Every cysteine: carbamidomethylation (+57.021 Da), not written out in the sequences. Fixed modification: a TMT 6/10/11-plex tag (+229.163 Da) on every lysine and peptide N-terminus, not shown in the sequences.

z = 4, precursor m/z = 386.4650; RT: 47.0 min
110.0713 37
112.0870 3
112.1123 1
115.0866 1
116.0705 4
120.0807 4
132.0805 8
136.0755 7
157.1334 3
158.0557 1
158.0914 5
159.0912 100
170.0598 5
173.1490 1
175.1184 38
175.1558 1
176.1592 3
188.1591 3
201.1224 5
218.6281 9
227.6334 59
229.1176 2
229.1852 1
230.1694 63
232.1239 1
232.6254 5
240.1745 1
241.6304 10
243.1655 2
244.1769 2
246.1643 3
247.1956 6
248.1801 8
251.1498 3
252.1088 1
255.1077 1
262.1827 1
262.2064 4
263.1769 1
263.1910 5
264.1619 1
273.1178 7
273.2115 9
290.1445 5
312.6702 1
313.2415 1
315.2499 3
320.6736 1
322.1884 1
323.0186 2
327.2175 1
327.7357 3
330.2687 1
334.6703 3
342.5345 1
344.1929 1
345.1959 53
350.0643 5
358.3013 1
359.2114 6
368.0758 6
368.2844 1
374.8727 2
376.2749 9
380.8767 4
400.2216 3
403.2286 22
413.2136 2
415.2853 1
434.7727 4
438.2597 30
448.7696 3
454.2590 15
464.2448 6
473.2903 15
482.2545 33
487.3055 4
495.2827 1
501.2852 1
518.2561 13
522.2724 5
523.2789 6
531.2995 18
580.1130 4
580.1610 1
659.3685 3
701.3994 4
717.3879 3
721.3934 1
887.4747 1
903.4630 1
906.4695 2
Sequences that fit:
1. DHWKDLDR - confident
Calculated mass: 1541.8356 Da
Protein's organism: Mus musculus
Precursor neutral mass: 1541.831 Da
Peaks accounted for:
y1: 175.1184
y2: 290.1445
y3: 403.2286
y4: 518.2561
y5++: 438.2597
y6++: 531.2995
y7+++: 400.2216
b1: 345.1959
b2: 482.2545
b2++: 241.6304
b3++: 334.6703
b4+++: 342.5345
b5+++: 380.8767
y1-NH3: 158.0914
y2-NH3: 273.1178
b2-H2O: 464.2448
b2-H2O++: 232.6254
a2: 454.2590
int(DL-CO): 201.1224
int(DL): 229.1176
int(KD): 473.2903
int(WKD): 659.3685
int(KDLD): 701.3994
Imm-H: 110.0713
Imm-R-NH3: 112.0870
Imm-W: 159.0912
whole tag: 230.1694

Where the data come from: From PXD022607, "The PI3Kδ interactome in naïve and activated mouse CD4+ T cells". The sample analysed here came from Mus musculus. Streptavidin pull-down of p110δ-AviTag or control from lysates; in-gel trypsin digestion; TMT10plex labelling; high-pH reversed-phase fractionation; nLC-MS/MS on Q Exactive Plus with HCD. Sample conditions: material: CD4+ T cell blasts; extract: streptavidin affinity purification; mixed: p110δ-AviTag vs control pull-down, unstimulated vs TCR-stimulated. Peptides were generated by digestion with trypsin. Instrument used: Q Exactive Plus. Fragmentation used: HCD.